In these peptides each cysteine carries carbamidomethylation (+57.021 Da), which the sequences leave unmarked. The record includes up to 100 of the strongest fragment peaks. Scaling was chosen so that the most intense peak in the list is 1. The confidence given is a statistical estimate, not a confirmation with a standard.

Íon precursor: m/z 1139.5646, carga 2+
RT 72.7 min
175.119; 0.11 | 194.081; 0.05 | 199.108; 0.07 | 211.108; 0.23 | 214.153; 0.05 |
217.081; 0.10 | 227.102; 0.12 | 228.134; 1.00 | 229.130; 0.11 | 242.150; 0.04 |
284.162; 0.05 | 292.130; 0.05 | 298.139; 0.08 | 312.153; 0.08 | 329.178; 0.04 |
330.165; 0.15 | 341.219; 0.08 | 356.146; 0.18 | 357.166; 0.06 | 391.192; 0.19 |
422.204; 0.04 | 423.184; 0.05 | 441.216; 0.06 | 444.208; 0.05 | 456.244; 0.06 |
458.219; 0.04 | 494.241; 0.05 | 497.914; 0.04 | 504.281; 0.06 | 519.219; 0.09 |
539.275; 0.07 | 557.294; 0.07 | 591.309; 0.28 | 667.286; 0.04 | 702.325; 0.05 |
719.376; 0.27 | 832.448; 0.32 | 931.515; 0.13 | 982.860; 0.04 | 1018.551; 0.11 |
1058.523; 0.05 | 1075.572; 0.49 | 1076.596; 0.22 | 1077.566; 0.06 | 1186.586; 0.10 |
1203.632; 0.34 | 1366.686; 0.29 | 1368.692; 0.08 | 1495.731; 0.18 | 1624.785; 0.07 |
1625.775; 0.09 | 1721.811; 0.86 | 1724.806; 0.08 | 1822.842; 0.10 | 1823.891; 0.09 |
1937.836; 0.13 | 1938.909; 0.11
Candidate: VQIDTPEEYQGSVIQSLSER (prob. 0.99)
PTMs: none
Precursor mass error: +1.0 ppm
Share of listed intensity explained: 77%
Bonds covered: 17 of 19
Measured neutral mass: 2277.115 Da
Residues the ladder does not order: V1-Q2, S18-E19
Fragment annotation: {"y1 +R": 175.119, "y3 +SE": 391.192, "y4 +L": 504.281, "y5 +S": 591.309, "y6 +Q": 719.376, "y7 +I": 832.448, "y8 +V": 931.515, "y9 +S": 1018.551, "y10 +G": 1075.572, "y11 +Q": 1203.632, "y12 +Y": 1366.686, "y13 +E": 1495.731, "y14 +E": 1624.785, "y15 +P": 1721.811, "b2 +VQ": 228.134, "b3 +I": 341.219, "b4 +D": 456.244, "b5 +T": 557.294, "y11-NH3": 1186.586, "b2-NH3": 211.108, "b5-H2O": 539.275, "internal-TP": 199.108, "internal-QI-CO": 214.153, "internal-DT": 217.081, "internal-PE": 227.102, "internal-QI": 242.150, "internal-YQ": 292.130, "internal-IDT-H2O": 312.153, "internal-IDT": 330.165, "internal-PEE": 356.146, "y14 M+1": 1625.775}

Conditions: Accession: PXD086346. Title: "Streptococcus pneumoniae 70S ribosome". The sample comes from Streptococcus pneumoniae TIGR4. Experimental condition: strain: TIGR4; material: purified 70S ribosome; extract: in-gel trypsin digest, three gel slices. Proteins were subjected to digestion with trypsin. The experiment used Q Exactive HF as its mass spectrometer.